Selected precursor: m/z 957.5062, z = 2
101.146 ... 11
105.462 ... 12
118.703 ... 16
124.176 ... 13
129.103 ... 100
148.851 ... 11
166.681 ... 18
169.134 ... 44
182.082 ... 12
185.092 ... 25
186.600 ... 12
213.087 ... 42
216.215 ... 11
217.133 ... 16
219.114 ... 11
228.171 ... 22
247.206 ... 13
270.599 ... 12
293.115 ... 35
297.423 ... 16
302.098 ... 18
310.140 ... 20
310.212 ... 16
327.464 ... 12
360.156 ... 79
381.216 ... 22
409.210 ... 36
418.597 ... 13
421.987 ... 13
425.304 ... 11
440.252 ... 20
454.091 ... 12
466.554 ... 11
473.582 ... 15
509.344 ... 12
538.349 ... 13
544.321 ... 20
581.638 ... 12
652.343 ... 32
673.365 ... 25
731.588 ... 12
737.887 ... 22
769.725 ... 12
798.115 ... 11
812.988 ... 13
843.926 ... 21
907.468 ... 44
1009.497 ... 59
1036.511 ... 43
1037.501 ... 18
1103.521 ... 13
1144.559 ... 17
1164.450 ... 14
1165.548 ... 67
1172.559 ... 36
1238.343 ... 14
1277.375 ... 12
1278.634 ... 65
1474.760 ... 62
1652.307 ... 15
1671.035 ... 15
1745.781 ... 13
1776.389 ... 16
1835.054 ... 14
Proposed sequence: KVPDPVLEESFQ[Deamidated]QLQR (90%)
PTMs: deamidation on Q12 | Formula: C85H136N22O28 | Calculated mass: 1912.9894 Da | Precursor error: +4.4 ppm | Matched intensity: 32% | From protein: Periplakin (PPL, O60437) | Observed mass: 1912.998 Da
Ions assigned: 544.321 y(4), 673.365 y(5), 907.468 y(7), 1036.511 y(8), 1165.548 y(9), 1278.634 y(10), 1474.760 y(12), 737.887 y(12)^2+, 843.926 y(14)^2+, 228.171 b(2), 440.252 b(4), 310.140 internal-PDP, 310.212 internal-PVL, 409.210 internal-VPDP

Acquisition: Taxonomy: Homo sapiens. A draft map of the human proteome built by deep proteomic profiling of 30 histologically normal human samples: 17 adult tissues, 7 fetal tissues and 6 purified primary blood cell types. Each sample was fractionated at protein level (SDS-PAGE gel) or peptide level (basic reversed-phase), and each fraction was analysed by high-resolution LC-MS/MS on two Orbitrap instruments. Sample conditions: clinical group: histologically normal; time: adult; material: esophagus; extract: basic reversed-phase peptide fractionation; method: basic reversed-phase fractionation, LTQ Orbitrap Velos; fraction: 03. The digesting enzyme was trypsin. Spectra were acquired by HCD fragmentation.